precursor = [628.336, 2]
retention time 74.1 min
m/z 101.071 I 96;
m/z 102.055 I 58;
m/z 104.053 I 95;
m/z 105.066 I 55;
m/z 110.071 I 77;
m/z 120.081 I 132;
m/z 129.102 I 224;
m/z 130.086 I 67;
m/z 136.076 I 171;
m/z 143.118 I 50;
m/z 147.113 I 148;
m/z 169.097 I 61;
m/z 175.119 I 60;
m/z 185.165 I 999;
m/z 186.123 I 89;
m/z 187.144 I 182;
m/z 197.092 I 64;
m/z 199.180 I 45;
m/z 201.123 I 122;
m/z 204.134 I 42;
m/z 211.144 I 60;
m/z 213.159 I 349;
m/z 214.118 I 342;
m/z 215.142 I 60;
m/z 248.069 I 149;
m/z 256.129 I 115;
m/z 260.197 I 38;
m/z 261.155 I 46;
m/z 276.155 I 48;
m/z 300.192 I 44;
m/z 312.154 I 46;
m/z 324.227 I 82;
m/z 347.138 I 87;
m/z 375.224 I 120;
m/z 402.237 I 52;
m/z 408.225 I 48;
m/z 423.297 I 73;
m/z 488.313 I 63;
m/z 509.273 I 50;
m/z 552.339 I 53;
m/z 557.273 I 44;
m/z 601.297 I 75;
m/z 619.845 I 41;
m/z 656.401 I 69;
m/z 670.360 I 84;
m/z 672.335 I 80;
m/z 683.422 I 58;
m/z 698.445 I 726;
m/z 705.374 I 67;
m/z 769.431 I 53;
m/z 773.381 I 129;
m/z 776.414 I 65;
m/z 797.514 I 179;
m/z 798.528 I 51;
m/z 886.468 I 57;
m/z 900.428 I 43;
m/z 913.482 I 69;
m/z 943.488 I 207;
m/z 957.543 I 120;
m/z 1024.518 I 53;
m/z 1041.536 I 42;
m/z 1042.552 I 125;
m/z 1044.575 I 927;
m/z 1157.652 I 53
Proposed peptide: VNVGLTYTFGGK
Probability: 99%
Calculated mass: 1254.6608 Da; Bond coverage: 10 of 11; Source protein: OmpA family protein (DWX27_06550, A0A3E4I2T6); Residues: 217-228; Protein's organism: Bacteroides intestinalis; Neutral mass: 1254.657 Da; Residues the ladder does not order: V1-N2
Assignments: 214.118 (b2); 129.102 (y1-H2O); 943.488 (y9); 136.076 (imm. Y); 147.113 (y1); 120.081 (imm. F); 773.381 (y7); 1042.552 (y10); 186.123 (a2); 672.335 (y6); 130.086 (y1-NH3); 197.092 (b2-NH3); 886.468 (y8); 509.273 (y5); 408.225 (y4); 261.155 (y3); 204.134 (y2)
Likely co-fragmented peptide: VISC[Carbamidomethyl]VPLIVEK [z=2] - 213.159 (b2); 276.155 (y2); 300.192 (b3); 375.224 (y3); 698.445 (y6); 769.431 (b7); 797.514 (y7); 957.543 (y8); 1044.575 (y9); 1157.652 (y10)

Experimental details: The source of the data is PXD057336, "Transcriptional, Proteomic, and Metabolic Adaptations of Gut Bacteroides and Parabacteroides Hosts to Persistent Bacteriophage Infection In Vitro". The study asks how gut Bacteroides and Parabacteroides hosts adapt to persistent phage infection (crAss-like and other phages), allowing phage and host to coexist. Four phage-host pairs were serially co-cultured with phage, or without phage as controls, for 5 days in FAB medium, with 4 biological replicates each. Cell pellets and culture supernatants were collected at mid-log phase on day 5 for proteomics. Enzyme used for proteolysis: trypsin. Recorded with HCD fragmentation (instrument: Orbitrap Exploris 480).